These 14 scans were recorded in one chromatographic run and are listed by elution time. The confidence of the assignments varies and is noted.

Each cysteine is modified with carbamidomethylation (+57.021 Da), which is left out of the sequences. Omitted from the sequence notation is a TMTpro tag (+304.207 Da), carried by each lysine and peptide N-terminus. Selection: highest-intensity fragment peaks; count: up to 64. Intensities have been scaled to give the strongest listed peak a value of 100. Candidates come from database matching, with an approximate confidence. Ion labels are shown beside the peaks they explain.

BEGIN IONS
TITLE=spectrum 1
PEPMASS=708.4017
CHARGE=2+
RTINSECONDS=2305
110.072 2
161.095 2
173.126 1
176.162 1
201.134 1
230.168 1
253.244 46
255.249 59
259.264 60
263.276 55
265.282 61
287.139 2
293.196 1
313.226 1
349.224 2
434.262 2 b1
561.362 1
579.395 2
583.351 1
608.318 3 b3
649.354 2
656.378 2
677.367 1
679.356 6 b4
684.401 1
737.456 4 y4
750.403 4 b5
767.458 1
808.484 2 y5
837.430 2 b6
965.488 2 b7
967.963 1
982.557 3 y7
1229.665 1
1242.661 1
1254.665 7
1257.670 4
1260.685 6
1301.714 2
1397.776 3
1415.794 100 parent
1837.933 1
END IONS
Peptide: ESSAASQK
P(correct): 90%
Calculated monoisotopic mass: 1414.7913 Da
Error: -1.7 ppm

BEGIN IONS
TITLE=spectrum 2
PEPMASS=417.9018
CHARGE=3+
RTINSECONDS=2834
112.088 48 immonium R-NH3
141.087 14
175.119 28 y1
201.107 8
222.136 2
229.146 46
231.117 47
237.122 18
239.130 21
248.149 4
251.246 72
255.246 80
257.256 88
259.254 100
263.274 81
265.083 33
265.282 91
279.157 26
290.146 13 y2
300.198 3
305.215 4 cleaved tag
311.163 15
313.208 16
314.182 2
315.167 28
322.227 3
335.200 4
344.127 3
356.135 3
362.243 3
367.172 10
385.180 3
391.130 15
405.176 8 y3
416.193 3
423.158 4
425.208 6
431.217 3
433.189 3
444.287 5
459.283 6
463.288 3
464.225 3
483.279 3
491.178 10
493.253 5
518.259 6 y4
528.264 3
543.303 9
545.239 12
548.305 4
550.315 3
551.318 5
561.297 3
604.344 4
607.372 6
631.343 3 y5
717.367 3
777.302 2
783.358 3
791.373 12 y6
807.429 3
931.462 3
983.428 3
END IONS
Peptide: RCLIDDR
P(correct): 90%
Calculated monoisotopic mass: 1250.6726 Da
Error: +8.8 ppm

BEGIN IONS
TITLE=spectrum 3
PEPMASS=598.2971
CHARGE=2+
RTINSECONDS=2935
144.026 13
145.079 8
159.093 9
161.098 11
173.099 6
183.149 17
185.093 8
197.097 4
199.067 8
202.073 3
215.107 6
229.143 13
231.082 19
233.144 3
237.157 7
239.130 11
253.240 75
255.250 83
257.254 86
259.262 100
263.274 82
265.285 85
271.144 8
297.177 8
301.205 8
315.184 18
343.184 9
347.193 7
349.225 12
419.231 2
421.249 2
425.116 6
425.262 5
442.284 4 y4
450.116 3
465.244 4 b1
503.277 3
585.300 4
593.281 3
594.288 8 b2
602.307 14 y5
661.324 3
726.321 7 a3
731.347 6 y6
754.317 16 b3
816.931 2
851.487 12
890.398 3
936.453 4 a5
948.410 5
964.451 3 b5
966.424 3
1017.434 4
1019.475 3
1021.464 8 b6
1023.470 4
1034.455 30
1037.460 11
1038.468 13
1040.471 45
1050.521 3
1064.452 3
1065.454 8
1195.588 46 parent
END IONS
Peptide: CECPLGR
P(correct): 90%
Calculated monoisotopic mass: 1194.5810 Da
Error: -1.1 ppm

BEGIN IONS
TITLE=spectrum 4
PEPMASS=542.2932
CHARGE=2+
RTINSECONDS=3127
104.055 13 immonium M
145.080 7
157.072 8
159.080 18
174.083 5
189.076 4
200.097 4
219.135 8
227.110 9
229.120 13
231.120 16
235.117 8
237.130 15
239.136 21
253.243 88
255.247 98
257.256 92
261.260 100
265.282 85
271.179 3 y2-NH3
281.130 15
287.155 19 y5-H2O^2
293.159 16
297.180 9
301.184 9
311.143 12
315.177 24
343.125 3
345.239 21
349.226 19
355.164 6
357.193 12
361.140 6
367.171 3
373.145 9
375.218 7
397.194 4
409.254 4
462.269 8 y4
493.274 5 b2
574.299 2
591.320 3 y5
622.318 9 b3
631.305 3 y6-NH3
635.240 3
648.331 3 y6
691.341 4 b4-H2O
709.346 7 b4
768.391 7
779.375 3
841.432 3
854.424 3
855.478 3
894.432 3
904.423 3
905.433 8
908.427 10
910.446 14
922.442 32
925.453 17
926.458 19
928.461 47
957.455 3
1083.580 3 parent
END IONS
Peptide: MGESSLR
P(correct): 90%
Calculated monoisotopic mass: 1082.5715 Da
Error: +0.3 ppm

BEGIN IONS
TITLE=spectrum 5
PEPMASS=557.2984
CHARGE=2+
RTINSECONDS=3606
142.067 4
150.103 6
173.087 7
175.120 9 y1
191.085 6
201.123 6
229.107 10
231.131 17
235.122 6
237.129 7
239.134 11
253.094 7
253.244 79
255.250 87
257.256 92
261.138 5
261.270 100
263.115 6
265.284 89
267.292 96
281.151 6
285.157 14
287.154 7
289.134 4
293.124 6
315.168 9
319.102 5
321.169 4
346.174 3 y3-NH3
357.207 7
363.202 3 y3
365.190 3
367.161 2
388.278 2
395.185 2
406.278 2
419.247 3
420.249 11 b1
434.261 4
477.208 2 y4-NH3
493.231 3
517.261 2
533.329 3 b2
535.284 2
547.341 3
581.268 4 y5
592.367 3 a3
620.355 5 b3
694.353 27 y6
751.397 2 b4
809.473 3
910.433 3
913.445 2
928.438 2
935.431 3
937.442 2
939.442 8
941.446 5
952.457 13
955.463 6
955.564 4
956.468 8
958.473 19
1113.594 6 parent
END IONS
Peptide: DLSMSTR
P(correct): 90%
Calculated monoisotopic mass: 1112.5820 Da
Error: +0.2 ppm

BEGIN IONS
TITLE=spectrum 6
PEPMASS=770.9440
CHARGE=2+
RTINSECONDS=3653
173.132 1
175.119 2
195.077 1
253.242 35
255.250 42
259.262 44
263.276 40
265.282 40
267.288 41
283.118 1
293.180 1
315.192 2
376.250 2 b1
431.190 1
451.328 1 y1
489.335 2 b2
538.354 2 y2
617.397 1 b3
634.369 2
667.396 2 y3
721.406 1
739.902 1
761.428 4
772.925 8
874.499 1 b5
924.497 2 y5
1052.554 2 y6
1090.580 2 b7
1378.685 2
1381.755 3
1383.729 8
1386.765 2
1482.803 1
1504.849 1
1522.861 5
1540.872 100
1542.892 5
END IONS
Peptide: ALQEQESK
P(correct): 90%
Calculated monoisotopic mass: 1539.8754 Da
Error: -1.2 ppm
Protein's organism: Cricetulus griseus

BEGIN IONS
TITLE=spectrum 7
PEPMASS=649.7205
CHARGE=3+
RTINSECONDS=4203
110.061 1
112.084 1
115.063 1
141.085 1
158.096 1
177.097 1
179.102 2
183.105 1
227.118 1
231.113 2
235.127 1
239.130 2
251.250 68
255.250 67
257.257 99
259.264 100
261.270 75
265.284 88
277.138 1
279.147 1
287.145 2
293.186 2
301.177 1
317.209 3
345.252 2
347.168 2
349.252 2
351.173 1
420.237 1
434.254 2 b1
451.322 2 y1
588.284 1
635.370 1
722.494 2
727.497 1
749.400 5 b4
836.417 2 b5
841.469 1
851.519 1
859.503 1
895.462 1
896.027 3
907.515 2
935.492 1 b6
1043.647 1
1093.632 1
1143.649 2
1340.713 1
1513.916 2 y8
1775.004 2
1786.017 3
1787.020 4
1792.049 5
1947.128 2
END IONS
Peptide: ETVDSVEKK
P(correct): 90%
Calculated monoisotopic mass: 1946.1506 Da
Error: -5.6 ppm

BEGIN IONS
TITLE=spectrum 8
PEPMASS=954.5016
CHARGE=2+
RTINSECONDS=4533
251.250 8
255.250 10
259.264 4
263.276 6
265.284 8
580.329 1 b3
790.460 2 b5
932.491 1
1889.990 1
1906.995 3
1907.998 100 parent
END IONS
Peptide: SSTPLPTVSSSAENAR
P(correct): 60%

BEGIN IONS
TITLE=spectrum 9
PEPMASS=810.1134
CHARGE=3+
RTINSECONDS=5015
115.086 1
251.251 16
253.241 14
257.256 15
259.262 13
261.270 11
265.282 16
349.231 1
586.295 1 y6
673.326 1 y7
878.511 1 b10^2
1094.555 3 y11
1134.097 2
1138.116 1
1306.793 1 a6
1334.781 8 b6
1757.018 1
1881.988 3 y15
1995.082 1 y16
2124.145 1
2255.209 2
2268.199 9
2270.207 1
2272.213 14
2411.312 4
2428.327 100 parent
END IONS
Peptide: ELPKEEPPQVSGPEAGR
P(correct): 90%
Calculated monoisotopic mass: 2427.3255 Da
Error: -2.9 ppm

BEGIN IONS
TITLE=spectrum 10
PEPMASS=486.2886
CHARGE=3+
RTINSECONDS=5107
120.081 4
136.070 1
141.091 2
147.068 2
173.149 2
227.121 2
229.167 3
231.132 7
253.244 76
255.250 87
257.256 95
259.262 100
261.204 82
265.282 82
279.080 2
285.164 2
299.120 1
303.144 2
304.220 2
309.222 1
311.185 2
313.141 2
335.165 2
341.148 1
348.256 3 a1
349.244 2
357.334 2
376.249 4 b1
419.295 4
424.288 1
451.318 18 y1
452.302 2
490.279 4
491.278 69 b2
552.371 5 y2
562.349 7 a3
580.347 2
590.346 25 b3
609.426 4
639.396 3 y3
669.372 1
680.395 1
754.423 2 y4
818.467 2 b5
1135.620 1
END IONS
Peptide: ADVLDSTK
P(correct): 99%
Calculated monoisotopic mass: 1455.8430 Da
Error: +0.7 ppm
Protein's organism: Cricetulus griseus

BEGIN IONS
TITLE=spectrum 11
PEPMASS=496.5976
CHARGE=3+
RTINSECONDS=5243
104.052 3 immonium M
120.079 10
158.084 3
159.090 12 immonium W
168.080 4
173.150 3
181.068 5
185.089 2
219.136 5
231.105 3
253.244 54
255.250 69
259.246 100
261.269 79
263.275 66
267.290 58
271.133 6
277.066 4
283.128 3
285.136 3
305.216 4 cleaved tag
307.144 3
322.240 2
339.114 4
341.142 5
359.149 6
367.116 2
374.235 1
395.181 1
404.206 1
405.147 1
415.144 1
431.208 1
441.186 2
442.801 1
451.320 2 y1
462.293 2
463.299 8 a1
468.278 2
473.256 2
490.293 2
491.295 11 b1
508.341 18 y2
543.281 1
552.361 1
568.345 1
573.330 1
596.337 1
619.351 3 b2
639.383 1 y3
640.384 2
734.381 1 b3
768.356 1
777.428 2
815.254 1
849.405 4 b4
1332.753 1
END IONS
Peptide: WQDDMGK
P(correct): 90%
Calculated monoisotopic mass: 1486.7735 Da
Error: -1.7 ppm
Protein's organism: Cricetulus griseus

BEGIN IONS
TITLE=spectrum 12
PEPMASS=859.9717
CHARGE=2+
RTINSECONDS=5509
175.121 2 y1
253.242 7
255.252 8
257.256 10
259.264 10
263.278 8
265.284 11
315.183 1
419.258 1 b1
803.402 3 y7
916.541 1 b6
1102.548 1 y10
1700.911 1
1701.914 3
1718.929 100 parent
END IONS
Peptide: NVVALDTEVANNR
P(correct): 90%
Calculated monoisotopic mass: 1717.9284 Da
Error: +0.3 ppm

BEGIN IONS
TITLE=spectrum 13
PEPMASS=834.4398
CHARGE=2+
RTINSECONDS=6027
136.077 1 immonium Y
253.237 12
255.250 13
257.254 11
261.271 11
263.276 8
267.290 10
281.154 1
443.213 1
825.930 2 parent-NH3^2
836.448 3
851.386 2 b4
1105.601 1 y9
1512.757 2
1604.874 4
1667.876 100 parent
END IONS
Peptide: EEQCVLYLGPR
P(correct): 60%

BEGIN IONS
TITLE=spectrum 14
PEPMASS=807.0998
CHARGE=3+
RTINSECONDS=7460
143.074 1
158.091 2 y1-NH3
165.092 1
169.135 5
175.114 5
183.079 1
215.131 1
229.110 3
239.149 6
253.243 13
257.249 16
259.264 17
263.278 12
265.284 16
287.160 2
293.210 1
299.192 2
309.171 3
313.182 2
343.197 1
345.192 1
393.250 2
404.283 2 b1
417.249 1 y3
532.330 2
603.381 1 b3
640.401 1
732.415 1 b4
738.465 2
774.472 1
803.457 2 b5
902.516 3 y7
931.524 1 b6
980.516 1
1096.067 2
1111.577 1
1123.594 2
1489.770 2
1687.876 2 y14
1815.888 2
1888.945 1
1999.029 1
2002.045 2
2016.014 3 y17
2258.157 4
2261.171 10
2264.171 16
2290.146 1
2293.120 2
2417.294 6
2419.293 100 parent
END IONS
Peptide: VQAEAQQPVFDTLRDELR
P(correct): 90%
Calculated monoisotopic mass: 2418.2828 Da
Error: -2.2 ppm
Protein's organism: Cricetulus griseus

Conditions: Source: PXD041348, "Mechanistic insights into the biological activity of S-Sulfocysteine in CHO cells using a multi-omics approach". Species sampled: Cricetulus griseus. The study examines how S-sulfocysteine, a cysteine derivative used in feeds, is taken up and metabolized by antibody-producing CHO-K1 GS cells during a fed-batch process. Cells fed cysteine or S-sulfocysteine were sampled over culture days for metabolomics and TMT-based proteomics. These runs are high-pH fractions of one TMT-multiplexed day-10 proteome sample. Recorded for this sample: run type: fraction series; strain: CHO-K1 GS; material: cells; extract: tryptic peptides, high pH reversed-phase fraction; fraction: fraction 2. The proteins had been digested by trypsin. The instrument in this experiment was timsTOF Pro.